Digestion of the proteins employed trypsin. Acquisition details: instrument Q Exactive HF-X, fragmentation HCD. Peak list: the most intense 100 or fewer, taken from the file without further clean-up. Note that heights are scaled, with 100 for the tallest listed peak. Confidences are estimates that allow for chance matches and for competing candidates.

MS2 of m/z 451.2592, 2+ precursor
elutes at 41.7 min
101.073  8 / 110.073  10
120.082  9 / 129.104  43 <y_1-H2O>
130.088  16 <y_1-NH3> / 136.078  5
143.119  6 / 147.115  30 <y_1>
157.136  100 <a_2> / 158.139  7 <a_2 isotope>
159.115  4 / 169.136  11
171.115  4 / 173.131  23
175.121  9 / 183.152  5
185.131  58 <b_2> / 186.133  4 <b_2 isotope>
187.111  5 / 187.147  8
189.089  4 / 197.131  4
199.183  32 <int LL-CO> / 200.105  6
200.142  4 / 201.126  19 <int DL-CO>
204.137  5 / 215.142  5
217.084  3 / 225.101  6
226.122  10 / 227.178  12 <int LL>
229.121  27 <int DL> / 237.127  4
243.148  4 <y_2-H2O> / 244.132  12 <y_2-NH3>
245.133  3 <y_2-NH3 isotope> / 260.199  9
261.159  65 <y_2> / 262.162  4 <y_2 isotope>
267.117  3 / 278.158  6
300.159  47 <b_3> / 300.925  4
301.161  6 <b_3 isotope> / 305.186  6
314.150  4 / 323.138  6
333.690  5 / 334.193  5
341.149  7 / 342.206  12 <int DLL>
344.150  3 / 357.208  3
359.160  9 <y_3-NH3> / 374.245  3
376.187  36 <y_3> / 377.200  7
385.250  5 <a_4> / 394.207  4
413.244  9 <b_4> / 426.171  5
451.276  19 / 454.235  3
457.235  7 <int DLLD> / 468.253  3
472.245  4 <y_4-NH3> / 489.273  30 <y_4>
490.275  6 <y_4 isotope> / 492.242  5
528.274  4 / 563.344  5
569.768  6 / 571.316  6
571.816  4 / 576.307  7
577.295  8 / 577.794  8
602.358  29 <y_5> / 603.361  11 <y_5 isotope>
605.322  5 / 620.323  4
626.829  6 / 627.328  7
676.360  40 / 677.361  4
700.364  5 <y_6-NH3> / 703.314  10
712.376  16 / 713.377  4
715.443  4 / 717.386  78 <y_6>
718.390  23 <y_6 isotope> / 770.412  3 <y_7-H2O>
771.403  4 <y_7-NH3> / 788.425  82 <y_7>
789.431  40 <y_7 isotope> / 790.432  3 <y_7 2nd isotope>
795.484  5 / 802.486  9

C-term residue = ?
It is lysine (K).

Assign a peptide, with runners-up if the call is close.
1. IADLLDNK, probability 99%